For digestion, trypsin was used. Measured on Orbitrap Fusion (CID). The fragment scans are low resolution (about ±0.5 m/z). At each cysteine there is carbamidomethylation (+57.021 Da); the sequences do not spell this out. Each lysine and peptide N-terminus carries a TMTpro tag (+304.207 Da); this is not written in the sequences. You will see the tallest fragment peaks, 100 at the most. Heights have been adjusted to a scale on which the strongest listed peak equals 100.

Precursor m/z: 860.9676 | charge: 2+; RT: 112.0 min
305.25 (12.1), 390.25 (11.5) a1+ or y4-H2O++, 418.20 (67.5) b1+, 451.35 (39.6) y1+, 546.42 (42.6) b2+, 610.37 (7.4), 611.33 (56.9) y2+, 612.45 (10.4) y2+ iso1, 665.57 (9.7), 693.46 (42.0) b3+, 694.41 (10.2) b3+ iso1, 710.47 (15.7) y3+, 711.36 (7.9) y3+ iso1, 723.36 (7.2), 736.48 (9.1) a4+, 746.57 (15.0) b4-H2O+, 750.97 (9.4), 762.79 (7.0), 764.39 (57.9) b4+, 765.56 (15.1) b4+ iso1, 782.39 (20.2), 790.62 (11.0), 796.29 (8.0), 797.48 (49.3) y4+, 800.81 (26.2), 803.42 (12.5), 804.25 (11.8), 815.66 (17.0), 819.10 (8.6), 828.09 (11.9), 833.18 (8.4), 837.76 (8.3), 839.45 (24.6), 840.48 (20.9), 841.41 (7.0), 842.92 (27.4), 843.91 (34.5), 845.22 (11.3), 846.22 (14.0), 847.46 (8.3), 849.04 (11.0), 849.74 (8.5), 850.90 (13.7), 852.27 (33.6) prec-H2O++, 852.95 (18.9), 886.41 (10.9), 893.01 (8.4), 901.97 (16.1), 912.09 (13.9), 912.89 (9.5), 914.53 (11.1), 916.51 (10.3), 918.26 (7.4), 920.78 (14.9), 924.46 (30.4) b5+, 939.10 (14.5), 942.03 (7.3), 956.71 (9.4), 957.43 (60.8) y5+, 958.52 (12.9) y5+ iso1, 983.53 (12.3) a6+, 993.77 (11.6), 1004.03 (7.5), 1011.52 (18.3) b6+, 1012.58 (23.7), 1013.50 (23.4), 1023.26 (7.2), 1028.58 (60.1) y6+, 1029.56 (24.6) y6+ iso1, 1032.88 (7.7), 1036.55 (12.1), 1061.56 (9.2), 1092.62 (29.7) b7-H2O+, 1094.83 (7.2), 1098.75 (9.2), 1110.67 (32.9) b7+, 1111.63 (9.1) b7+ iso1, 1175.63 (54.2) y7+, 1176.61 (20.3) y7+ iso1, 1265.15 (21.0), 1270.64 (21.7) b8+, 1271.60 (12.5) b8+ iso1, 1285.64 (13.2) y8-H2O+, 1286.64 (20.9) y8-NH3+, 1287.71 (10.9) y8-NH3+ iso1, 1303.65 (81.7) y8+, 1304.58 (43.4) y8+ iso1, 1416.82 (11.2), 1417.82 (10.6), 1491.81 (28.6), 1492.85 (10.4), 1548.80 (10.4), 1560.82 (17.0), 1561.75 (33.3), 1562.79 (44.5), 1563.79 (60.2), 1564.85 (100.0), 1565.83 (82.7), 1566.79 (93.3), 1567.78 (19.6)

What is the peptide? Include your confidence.
IQFACSVCK, 99%

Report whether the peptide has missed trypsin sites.
There are none.

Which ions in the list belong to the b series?
b1, b2, b3, b4, b5, b6, b7 and b8.

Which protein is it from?
A-kinase anchor protein 8 (AKAP8, O43823), residues 388 to 396.

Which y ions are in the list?
y1, y2, y3, y4, y5, y6, y7 and y8.